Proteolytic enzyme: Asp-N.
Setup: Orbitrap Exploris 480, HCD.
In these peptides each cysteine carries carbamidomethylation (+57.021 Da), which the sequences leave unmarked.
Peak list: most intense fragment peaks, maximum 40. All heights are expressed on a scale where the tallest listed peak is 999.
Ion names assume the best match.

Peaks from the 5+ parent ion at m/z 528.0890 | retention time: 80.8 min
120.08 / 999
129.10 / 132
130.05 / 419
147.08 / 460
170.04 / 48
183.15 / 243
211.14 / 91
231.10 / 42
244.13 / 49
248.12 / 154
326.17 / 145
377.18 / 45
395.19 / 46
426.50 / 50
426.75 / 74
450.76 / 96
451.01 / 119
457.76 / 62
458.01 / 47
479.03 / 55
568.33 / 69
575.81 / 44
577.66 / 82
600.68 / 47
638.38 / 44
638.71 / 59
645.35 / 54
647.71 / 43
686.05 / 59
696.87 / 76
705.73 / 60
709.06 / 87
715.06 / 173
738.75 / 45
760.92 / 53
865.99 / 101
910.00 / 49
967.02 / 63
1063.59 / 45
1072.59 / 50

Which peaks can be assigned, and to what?
120.08 imm. F | 147.08 y1 | 130.05 y1-NH3 | 183.15 internal-PI-CO | 715.06 b18+++ | 248.12 y2 | 326.17 b3-NH3 | 865.99 b14++ | 211.14 internal-PI | 577.66 b14+++ | 696.87 b11++ | 686.05 b17+++ | 760.92 b12++ | 244.13 b2 | 395.19 y3 | 377.18 y3-H2O | 575.81 b9++ | 647.71 b16+++ | 231.10 y2-NH3

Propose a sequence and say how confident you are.
DKVKWAREHLEKPIPIDSVFTQ (0.98)